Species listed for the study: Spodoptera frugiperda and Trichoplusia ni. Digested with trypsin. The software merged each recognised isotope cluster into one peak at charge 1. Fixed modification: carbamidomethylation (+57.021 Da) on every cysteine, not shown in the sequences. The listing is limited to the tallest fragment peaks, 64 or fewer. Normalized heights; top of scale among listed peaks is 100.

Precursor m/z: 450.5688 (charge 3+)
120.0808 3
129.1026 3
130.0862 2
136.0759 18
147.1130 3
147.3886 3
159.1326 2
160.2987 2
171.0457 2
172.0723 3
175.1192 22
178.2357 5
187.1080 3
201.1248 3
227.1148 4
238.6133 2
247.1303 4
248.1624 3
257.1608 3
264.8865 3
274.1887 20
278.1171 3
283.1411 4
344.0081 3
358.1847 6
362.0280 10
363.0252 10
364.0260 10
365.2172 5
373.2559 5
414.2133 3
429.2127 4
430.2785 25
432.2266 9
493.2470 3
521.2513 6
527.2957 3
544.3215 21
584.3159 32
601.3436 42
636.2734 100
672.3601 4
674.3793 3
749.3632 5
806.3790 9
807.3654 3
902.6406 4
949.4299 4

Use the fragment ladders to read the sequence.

Precursor neutral mass is 1348.685 Da (m/z 450.5688, charge state 3+).

y ladder from the C-terminus, baseline water + proton = 19.018:
y1 175.1192: +156.1014 = R
y2 274.1887: +99.0695 = V
y3 373.2559: +99.0672 = V
y4 430.2785: +57.0226 = G
y5 544.3215: +114.0430 = N
y6 601.3436: +57.0221 = G
Remaining mass between the last y ion and MH+: 748.35 = a gap, not read here

We read the b series from the N-terminus, starting from a proton (1.007):
b 358.1847: +357.1774 = a gap, not read here
b 521.2513: +163.0666 = Y
b 636.2734: +115.0221 = D
b 749.3632: +113.0898 = L/I
b 806.3790: +57.0158 = G

The steps fix <357.1774>YDLGNGVVR, where a mass stands for residues that they leave open. I and L are not distinguished.

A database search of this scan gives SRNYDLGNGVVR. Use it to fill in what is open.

357.1774: SRN, 357.176 by calculation
The peptide's calculated mass is 1348.685 Da.

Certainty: secure, 99%
Interpreted peaks: Y immonium (136.0759); int. GN (172.0723); y1 (175.1192); b2-NH3 (227.1148); y2-NH3 (257.1608); y2 (274.1887); b3 (358.1847); y3 (373.2559); y4 (430.2785); b4 (521.2513); y5-NH3 (527.2957); y5 (544.3215); y6-NH3 (584.3159); y6 (601.3436); b5 (636.2734); b6 (749.3632); b7 (806.3790)